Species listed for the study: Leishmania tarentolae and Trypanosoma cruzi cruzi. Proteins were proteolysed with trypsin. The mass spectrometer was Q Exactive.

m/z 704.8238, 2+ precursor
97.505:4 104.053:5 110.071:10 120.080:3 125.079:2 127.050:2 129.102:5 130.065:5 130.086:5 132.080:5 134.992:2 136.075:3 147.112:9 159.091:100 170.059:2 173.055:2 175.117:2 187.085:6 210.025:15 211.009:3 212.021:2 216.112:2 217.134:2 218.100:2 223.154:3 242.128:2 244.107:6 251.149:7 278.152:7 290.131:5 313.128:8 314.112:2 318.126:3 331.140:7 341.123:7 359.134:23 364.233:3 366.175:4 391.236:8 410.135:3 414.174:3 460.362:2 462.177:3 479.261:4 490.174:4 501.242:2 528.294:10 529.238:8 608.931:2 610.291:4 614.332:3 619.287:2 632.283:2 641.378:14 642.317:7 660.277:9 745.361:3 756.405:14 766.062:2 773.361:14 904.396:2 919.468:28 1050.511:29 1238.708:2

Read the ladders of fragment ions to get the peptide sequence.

Precursor m/z = 704.8238, charge = 2+, neutral mass = 1407.633 Da.

y series from the C-terminal end, starting value H2O + H+ (19.018):
y1 147.112: +128.094 = K
y2 278.152: +131.040 = M
y3 391.236: +113.084 = L/I
y4 528.294: +137.058 = H
y5 641.378: +113.084 = L/I
y6 756.405: +115.027 = D
y7 919.468: +163.063 = Y
y8 1050.511: +131.043 = M
MH+ exceeds the last y ion by 358.13, corresponding to a gap (residues unknown)

b series, reading in from the N-terminus, initial value a proton (1.007):
b2 173.055: +172.048 = tentatively D + G, order unknown
b3 359.134: +186.079 = W
b4 490.174: +131.040 = M

Together the steps give {172.048}WMYDLHLMK, with each open stretch written as its mass. L = Leu or Ile.

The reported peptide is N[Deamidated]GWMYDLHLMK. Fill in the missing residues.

N[Deamidated]G weighs 172.048, for the gap of 172.048.
Its calculated mass is 1407.632 Da, and the precursor gives 1407.633.

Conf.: confident, 98%
What each peak is: {"y1": 147.11, "y2": 278.15, "y3": 391.24, "y4": 528.29, "y5": 641.38, "y6": 756.41, "y7": 919.47, "y8": 1050.51, "b2": 173.06, "b3": 359.13, "b4": 490.17, "y1-H2O": 129.10, "y1-NH3": 130.09, "b3-H2O": 341.12, "a3": 331.14, "a4": 462.18, "int GW-CO": 216.11, "int LH-CO": 223.15, "int GW": 244.11, "int LH": 251.15, "int WM-CO": 290.13, "int WM": 318.13, "int LHL": 364.23, "int DLH": 366.18, "int MYD": 410.14, "int DLHL": 479.26, "int YDLH": 529.24, "Imm-M": 104.05, "Imm-H": 110.07, "Imm-Y": 136.08, "Imm-W": 159.09}